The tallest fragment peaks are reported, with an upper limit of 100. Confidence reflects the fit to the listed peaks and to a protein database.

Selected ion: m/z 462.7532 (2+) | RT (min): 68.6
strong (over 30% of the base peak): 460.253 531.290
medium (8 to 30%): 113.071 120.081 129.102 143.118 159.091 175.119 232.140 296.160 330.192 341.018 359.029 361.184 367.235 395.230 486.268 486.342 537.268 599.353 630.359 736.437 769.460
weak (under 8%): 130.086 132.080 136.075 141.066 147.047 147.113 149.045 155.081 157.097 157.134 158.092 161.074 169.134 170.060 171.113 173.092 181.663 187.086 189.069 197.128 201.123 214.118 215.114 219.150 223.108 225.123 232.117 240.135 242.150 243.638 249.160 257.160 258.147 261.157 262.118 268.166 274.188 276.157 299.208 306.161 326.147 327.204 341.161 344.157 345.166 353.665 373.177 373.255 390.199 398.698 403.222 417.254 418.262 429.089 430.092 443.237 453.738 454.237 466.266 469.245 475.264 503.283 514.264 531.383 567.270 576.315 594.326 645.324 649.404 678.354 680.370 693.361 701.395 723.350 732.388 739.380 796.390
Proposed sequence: GMSYLVVR
Match probability: 0.90
Molecular formula: C41H69N11O11S | Precursor error: +2.1 ppm | Bonds covered: 6 of 7 | From protein: Precorrin-8X methylmutase (cobH, P9WP87) | Residues: 180-187 | Species: Mycobacterium tuberculosis | Precursor neutral mass: 923.492 Da | Residues whose order the peaks leave open: G1-M2
Matched peaks: y1 (175.12), y2 (274.19), y3 (373.26), y4 (486.34), y5 (649.40), y6 (736.44), b2 (189.07), y1-17 (158.09), y2-17 (257.16), a2 (161.07), parent-17^2 (454.24), immonium Y (136.08)
Looks chimeric with: GVGLIPVDR, charge 2, m/z 463.28; its peaks: b2 (157.10), b3 (214.12), b4 (327.20), y4 (486.27), y5 (599.35), y7 (769.46)

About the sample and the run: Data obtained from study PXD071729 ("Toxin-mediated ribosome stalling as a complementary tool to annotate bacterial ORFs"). Species: Mycobacterium tuberculosis H37Rv. The peptides come from proteins digested with trypsin. Acquisition instrument: Orbitrap Eclipse.